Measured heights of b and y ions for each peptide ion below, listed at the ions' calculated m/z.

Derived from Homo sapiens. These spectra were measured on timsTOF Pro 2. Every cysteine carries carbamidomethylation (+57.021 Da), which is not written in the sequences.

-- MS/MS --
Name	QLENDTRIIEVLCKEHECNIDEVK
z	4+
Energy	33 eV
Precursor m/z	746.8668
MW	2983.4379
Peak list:
(242.150,51) "b2",
(246.181,100) "y2",
(371.193,23) "b3",
(375.224,63) "y3",
(490.251,45) "y4",
(572.259,49) "y9 2+",
(603.335,47) "y5",
(656.349,78) "b11 2+",
(717.378,54) "y6",
(780.843,58) "y12 2+",
(837.385,63) "y13 2+",
(857.411,69) "b7",
(877.408,48) "y7",
(886.919,61) "y14 2+",
(951.440,82) "y15 2+",
(970.495,16) "b8",
(1006.451,9) "y8",
(1064.524,56) "y17 2+",
(1424.774,32) "b12"

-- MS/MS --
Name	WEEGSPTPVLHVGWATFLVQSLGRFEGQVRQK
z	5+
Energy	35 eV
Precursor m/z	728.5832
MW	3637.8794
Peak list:
(316.129,68) "b2",
(431.272,88) "y3",
(589.225,27) "b5",
(602.831,55) "y10 2+",
(659.373,84) "y11 2+",
(695.344,78) "b13 2+",
(702.889,51) "y12 2+",
(715.421,36) "y6",
(766.918,70) "y13 2+",
(787.326,29) "b7",
(816.452,100) "y14 2+",
(844.464,49) "y7",
(872.995,33) "y15 2+",
(874.426,52) "b16 2+",
(946.529,34) "y16 2+",
(947.960,62) "b17 2+",
(997.053,5) "y17 2+",
(1004.502,34) "b18 2+",
(1032.571,78) "y18 2+",
(1096.531,45) "b10",
(1154.121,29) "y20 2+",
(1203.656,67) "y21 2+",
(1204.655,18) "y10"

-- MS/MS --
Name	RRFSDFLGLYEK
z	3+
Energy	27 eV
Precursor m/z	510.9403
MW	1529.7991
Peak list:
(331.672,43) "b5 2+",
(405.206,14) "b6 2+",
(439.219,16) "y3",
(460.278,26) "b3",
(490.259,81) "b8 2+",
(492.755,49) "y8 2+",
(546.801,98) "b9 2+",
(547.310,61) "b4",
(609.324,93) "y5",
(628.333,100) "b10 2+",
(662.337,76) "b5",
(692.854,49) "b11 2+",
(722.408,19) "y6",
(869.477,44) "y7",
(979.511,24) "b8",
(984.504,22) "y8",
(1092.595,33) "b9"

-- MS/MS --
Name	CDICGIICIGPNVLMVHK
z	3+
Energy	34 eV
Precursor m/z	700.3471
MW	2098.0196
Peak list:
(284.172,79) "y2",
(314.186,21) "y5 2+",
(363.720,33) "y6 2+",
(383.240,51) "y3",
(389.149,39) "b3",
(469.268,63) "y8 2+",
(497.779,100) "y9 2+",
(514.281,35) "y4",
(549.180,4) "b4",
(554.321,75) "y10 2+",
(606.201,25) "b5",
(627.365,37) "y5",
(634.336,45) "y11 2+",
(690.878,37) "y12 2+",
(719.285,76) "b6",
(726.433,43) "y6",
(775.931,55) "y14 2+",
(832.369,30) "b7",
(840.476,15) "y7",
(855.946,5) "y15 2+",
(912.488,46) "y16 2+",
(937.529,30) "y8",
(992.400,41) "b8",
(994.550,43) "y9",
(1107.634,18) "y10",
(1162.505,31) "b10",
(1267.665,31) "y11",
(1380.749,37) "y12"

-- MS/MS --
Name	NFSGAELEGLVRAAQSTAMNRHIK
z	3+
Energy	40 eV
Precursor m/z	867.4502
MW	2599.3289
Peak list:
(260.197,52) "y2",
(262.119,68) "b2",
(349.151,15) "b3",
(477.209,22) "b5",
(742.399,82) "y13 2+",
(869.477,64) "y7",
(876.986,34) "y16 2+",
(941.507,85) "y17 2+",
(970.525,41) "y8",
(998.049,49) "y18 2+",
(1062.571,91) "y19 2+",
(1098.089,100) "y20 2+",
(1126.600,38) "y21 2+",
(1170.116,51) "y22 2+",
(1185.616,31) "y10",
(1227.619,63) "b23 2+"

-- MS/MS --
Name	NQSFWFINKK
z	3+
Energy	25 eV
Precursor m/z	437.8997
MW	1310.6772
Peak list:
(243.109,47) "b2",
(275.208,50) "y2",
(330.141,64) "b3",
(389.251,71) "y3",
(491.779,32) "y7 2+",
(502.335,100) "y4",
(535.295,87) "y8 2+",
(649.403,50) "y5",
(835.482,38) "y6"